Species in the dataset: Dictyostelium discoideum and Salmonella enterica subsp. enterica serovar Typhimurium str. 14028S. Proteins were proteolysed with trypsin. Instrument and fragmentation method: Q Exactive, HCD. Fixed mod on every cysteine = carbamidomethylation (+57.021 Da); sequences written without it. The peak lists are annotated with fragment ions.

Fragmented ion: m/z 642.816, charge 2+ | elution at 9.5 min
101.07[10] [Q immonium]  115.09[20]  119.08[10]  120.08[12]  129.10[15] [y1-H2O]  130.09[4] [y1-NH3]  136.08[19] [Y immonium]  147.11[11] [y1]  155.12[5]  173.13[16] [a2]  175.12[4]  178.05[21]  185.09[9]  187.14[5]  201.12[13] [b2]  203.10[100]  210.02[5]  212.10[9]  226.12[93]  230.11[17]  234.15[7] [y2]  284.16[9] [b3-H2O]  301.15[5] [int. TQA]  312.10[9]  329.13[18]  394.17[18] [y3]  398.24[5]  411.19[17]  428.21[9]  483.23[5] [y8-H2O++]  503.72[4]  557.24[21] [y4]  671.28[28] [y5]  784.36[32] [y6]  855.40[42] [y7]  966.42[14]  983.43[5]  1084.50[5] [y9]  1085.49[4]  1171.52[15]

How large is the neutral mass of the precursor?
1283.617 Da, where the mass equals 2 times (m/z − 1.00728).

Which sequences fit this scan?
ISTQALNYCSK (firm, 99%)

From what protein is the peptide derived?
Eukaryotic translation initiation factor 3 subunit A (eif3A, Q86B20, Dictyostelium discoideum), residues 179 to 189.